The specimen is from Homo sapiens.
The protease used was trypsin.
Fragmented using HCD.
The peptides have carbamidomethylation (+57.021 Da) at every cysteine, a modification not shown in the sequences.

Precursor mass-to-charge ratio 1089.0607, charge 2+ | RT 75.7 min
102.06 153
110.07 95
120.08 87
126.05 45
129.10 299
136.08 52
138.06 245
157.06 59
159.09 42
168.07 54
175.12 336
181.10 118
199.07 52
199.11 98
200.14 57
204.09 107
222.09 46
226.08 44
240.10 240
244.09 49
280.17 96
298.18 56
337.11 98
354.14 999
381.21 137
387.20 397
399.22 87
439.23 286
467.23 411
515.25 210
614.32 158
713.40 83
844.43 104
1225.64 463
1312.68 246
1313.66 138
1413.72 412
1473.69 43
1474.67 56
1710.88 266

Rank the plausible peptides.
(pyro)-QQNLPTVTSPGNLMVVQPDR
Chance of being right: 0.99

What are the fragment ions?
175.12 is y1+; 387.20 is y3+; 515.25 is y4+; 614.32 is y5+; 713.40 is y6+; 844.43 is y7+; 1225.64 is y11+; 1312.68 is y12+; 1413.72 is y13+; 1710.88 is y16+; 240.10 is b2+; 354.14 is b3+; 467.23 is b4+; 222.09 is b2-H2O+; 337.11 is b3-NH3+; 439.23 is a4+; 181.10 is int. PT-H2O; 199.11 is int. PT; 280.17 is int. PTV-H2O; 298.18 is int. PTV; 399.22 is int. PTVT